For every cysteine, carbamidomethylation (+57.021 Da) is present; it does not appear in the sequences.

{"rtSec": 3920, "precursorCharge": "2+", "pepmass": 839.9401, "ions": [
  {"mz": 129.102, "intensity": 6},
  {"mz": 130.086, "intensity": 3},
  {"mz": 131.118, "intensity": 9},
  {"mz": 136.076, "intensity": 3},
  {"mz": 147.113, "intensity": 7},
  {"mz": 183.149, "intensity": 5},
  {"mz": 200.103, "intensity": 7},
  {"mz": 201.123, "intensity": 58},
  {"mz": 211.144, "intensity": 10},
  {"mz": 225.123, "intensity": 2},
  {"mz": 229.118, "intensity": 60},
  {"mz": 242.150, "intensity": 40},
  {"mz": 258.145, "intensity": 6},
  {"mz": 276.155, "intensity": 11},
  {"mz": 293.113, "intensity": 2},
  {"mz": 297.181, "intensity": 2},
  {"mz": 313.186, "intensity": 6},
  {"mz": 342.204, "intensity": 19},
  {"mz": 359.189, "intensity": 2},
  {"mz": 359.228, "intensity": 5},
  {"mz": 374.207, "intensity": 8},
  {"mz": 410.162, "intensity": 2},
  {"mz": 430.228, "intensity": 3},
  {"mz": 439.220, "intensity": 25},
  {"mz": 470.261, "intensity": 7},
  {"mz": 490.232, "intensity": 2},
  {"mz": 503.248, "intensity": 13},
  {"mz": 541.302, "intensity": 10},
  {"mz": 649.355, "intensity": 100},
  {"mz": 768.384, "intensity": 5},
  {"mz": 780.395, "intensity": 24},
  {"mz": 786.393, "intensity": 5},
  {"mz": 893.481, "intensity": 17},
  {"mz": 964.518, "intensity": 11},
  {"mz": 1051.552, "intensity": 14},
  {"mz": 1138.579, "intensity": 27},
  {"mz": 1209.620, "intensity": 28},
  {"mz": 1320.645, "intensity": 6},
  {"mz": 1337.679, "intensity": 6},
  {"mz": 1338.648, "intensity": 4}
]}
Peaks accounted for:
y1-H2O+	129.102
y1-NH3+	130.086
Imm-Y	136.076
y1+	147.113
internal PL-CO	183.149
internal QA	200.103
a2+	201.123
internal PL	211.144
b2+	229.118
internal LQ	242.150
y2-H2O+	258.145
y2+	276.155
internal YE	293.113
internal LQA	313.186
b3+	342.204
internal PLY	374.207
y3+	439.220
b4+	470.261
internal PLYE	503.248
b5+	541.302
y5+	649.355
b8-H2O+	768.384
y6+	780.395
b8+	786.393
y7+	893.481
y8+	964.518
y9+	1051.552
y10+	1138.579
y11+	1209.620
y12-NH3+	1320.645
y12+	1337.679
Top candidate: DILQASSALMPLYEK, 0.99
Modified residues: none | Formula: C75H123N17O24S | Monoisotopic mass: 1677.8648 Da | Share of listed intensity explained: 94% | Cleavages seen: 12 of 14 | Precursor neutral mass: 1677.866 Da | Order not shown by the fragments: D1-I2, P11-L12

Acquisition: The enzyme used for digestion was trypsin.